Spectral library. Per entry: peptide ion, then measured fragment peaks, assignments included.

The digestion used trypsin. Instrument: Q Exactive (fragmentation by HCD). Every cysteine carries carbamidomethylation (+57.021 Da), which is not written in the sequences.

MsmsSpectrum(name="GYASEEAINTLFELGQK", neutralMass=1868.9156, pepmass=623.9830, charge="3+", ms2={129.102: (18, "y1-H2O"), 130.065: 9, 130.086: (8, "y1-NH3"), 136.076: (57, "imm. Y"), 147.113: (19, "y1"), 157.134: 35, 159.092: 8, 165.102: 13, 185.129: 37, 187.144: 8, 189.087: 7, 191.118: 8, 193.097: (100, "a2"), 201.124: 14, 215.139: 8, 216.098: 8, 217.082: 14, 217.134: 9, 221.092: (43, "b2"), 226.155: 13, 229.093: 22, 229.118: 9, 235.108: 18, 239.095: 9, 244.166: 86, 245.129: 8, 258.145: (8, "y2-NH3"), 270.108: 7, 277.119: 11, 292.129: (10, "b3"), 299.172: (7, "internal AIN"), 308.107: 13, 330.129: (8, "internal EEA"), 332.194: (23, "y3"), 342.178: 8, 346.124: (11, "internal SEE"), 389.148: 8, 399.152: 8, 399.224: 9, 414.272: 17, 417.162: (17, "internal ASEE"), 423.133: 10, 445.278: (26, "y4"), 483.268: 57, 488.200: 8, 527.356: 13, 531.786: 12, 560.252: 11, 574.322: (14, "y5"), 618.322: 7, 640.439: 8, 708.281: (8, "b7"), 721.388: (67, "y6"), 755.467: 26, 768.400: 10, 834.474: (17, "y7"), 855.434: 12, 915.497: 26, 935.518: (9, "y8"), 1031.551: (9, "y9-H2O"), 1032.550: 12, 1049.564: (12, "y9"), 1062.567: 23, 1133.604: 10})
Estimated confidence: firm